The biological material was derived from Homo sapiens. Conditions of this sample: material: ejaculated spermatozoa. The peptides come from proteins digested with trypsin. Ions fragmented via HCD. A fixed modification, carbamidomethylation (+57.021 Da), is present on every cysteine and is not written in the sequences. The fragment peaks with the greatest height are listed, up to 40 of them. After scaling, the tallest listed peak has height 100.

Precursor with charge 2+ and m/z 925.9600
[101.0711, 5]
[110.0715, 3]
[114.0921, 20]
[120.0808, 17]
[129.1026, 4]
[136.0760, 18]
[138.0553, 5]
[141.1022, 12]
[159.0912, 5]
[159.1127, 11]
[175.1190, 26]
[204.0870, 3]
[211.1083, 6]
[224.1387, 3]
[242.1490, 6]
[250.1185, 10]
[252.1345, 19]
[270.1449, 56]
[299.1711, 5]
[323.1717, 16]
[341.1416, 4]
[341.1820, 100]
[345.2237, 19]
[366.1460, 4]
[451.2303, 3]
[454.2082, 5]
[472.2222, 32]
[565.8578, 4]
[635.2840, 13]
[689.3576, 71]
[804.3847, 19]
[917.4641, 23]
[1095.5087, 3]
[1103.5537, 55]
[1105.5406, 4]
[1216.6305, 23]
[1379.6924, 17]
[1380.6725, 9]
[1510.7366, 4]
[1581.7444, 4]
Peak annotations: 175.1190 is y1 +R; 345.2237 is y3 +GL; 689.3576 is y7; 804.3847 is y8 +D; 917.4641 is y9 +I; 1103.5537 is y10 +W; 1216.6305 is y11 +I; 1379.6924 is y12 +Y; 1510.7366 is y13 +M; 270.1449 is b2 +[+42.0106]-VQ; 341.1820 is b3 +A; 472.2222 is b4 +M; 635.2840 is b5 +Y; 252.1345 is b2-H2O; 323.1717 is b3-H2O; 454.2082 is b4-H2O; 114.0921 is a1; 242.1490 is a2; 366.1460 is internal AMY; 101.0711 is immonium Q; 136.0760 is immonium Y; 159.0912 is immonium W
Candidate sequences:
1) [+42.0106]-VQAMYIWIDGTGEGLR [0.99]
Chemical formula: C83H127N21O25S
Monoisotopic mass: 1849.9033 Da
Mass error: +1.2 ppm
Protein match: Glutamine synthetase (GLUL, P15104)
Position in protein: 26-41
Taxon: Homo sapiens
Observed mass: 1849.905 Da